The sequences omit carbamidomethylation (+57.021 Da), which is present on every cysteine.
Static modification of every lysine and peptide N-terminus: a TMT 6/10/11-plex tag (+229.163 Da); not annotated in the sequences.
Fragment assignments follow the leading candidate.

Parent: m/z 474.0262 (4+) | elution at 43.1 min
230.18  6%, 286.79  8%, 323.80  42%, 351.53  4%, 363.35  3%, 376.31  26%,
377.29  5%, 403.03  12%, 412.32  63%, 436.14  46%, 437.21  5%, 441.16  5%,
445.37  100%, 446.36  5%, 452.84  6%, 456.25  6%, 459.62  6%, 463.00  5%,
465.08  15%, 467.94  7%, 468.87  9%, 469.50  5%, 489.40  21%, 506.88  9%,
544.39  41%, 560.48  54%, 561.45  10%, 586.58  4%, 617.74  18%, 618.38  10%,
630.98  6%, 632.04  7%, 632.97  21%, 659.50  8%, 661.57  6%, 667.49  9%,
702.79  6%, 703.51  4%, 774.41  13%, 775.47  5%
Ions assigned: 376.31 is y(1); 489.40 is y(2); 560.48 is y(3); 659.50 is y(4); 661.57 is y(10)^2; 286.79 is b(3)^2; 617.74 is b(9)^2; 412.32 is b(9)^3; 667.49 is b(10)^2; 445.37 is b(10)^3; 506.88 is b(12)^3; 377.29 is y(1) 13C; 561.45 is y(3) 13C
Putative peptide: ARDPHSGHFVALK
Certainty: strong
Modifications: only the fixed ones | Matched intensity: 53% | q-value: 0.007 | Protein match: Cyclin-dependent kinase 4 (CDK4, P11802) | Residues: 23-35 | Protein's organism: Homo sapiens | Neutral mass: 1892.076 Da

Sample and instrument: Organism of origin: Homo sapiens. The digestion used trypsin. Fragmentation was carried out by CID, with Orbitrap Fusion Lumos as the instrument. Low-resolution MS/MS; allow 0.5 m/z on fragment masses.